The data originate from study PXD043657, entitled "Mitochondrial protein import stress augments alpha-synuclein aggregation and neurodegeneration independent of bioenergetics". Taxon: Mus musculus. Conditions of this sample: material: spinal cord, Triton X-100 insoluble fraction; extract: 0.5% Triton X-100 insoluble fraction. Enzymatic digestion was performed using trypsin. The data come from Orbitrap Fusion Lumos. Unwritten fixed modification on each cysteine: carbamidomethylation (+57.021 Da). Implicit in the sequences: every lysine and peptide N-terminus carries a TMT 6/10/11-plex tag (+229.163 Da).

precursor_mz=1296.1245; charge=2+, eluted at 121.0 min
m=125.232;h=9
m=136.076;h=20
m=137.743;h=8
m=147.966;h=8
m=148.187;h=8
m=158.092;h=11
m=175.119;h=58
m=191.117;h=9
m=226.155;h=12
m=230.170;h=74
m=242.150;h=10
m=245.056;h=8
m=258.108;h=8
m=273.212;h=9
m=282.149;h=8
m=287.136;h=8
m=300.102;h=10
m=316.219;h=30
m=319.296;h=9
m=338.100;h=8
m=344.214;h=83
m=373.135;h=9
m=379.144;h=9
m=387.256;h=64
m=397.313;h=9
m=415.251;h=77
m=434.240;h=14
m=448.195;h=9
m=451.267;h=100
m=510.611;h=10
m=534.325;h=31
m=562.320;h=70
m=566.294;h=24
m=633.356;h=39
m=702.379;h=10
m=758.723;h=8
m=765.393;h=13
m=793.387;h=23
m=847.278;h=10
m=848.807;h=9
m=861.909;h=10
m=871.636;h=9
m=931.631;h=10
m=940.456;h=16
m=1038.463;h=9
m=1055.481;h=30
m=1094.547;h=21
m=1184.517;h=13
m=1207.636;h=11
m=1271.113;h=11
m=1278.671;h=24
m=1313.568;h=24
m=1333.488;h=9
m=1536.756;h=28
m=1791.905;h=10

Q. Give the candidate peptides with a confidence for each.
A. NAFACFDEEAIGTIQEDYLR
Est. probability: 99%

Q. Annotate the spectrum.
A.
- 451.267: y3
- 344.214: b1
- 415.251: b2
- 230.170: intact tag
- 562.320: b3
- 387.256: a2
- 175.119: y1
- 633.356: b4
- 534.325: a3
- 316.219: a1
- 1055.481: b7
- 1536.756: y13
- 566.294: y4
- 1278.671: y11
- 1313.568: b9
- 793.387: b5
- 1094.547: y9
- 136.076: imm Y
- 940.456: b6
- 434.240: y3-NH3
- 765.393: a5
- 1184.517: b8
- 1207.636: y10
- 158.092: y1-NH3
- 242.150: internal IQ
- 1038.463: b7-NH3
- 379.144: internal FAC
- 373.135: internal QED
- 258.108: internal QE

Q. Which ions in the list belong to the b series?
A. b1, b2, b3, b4, b5, b6, b7, b8 and b9.

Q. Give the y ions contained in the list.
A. y1, y3, y4, y9, y10, y11 and y13.

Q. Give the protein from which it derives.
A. Myosin, light chain 12A, regulatory, non-sarcomeric (Myl12a, Q6ZWQ9), residues 105 to 124; it is shared, with other genes numbering 3.

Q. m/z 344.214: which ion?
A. The ion observed at m/z 344.214 is b1. It represents the first residue (N), charge 1+.